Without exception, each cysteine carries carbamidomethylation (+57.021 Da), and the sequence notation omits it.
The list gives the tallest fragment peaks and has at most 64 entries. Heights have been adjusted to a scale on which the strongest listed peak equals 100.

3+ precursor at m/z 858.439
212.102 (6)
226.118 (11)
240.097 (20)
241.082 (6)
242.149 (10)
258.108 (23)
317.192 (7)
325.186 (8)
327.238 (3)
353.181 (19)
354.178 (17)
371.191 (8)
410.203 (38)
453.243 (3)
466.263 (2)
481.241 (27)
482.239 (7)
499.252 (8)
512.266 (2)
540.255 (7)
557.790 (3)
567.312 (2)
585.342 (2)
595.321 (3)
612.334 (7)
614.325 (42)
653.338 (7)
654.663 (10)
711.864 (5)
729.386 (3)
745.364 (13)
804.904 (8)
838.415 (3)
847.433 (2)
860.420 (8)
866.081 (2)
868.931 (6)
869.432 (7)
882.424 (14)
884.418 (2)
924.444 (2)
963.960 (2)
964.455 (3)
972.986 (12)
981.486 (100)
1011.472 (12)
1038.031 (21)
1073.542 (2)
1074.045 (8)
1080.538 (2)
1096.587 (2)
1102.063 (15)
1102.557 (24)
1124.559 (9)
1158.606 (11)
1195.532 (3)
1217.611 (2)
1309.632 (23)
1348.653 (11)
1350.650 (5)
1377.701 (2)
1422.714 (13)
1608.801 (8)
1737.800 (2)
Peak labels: [(317.19, "y_3"), (614.33, "y_6"), (745.36, "y_7"), (882.42, "y_8"), (1011.47, "y_9"), (1124.56, "y_10"), (1309.63, "y_12"), (1422.71, "y_13"), (711.86, "y_13++"), (1608.80, "y_14"), (804.90, "y_14++"), (868.93, "y_15++"), (981.49, "y_17++"), (1038.03, "y_18++"), (1073.54, "y_19++"), (1102.06, "y_20++"), (1158.61, "y_21++"), (258.11, "b_2"), (371.19, "b_3"), (499.25, "b_5"), (612.33, "b_6"), (860.42, "y_15-NH3++"), (924.44, "y_16-NH3++"), (972.99, "y_17-NH3++"), (240.10, "b_2-H2O"), (241.08, "b_2-NH3"), (353.18, "b_3-H2O"), (410.20, "b_4-H2O"), (481.24, "b_5-H2O"), (226.12, "PQ internal"), (242.15, "QL internal"), (354.18, "PQQ internal"), (540.26, "PQQW internal"), (653.34, "PQQWL internal"), (869.43, "y_15++ 13C"), (1102.56, "y_20++ 13C")]
Peptide: EQLGALPQQWLGQLEHMPAEAAR, confident, 99%
Calculated mass: 2572.2856 Da
Bond coverage: 15 of 22
Taxon: Homo sapiens
Observed mass: 2572.295 Da
Order taken from the database: E1-Q2, P7-Q8, G12-Q13, P18-E20, A21-R23

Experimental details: Biological source: Homo sapiens. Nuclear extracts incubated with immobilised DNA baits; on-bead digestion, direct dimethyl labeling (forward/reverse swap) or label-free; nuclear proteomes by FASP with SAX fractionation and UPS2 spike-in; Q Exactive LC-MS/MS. The proteins were cleaved with trypsin. Fragment ions were generated by HCD.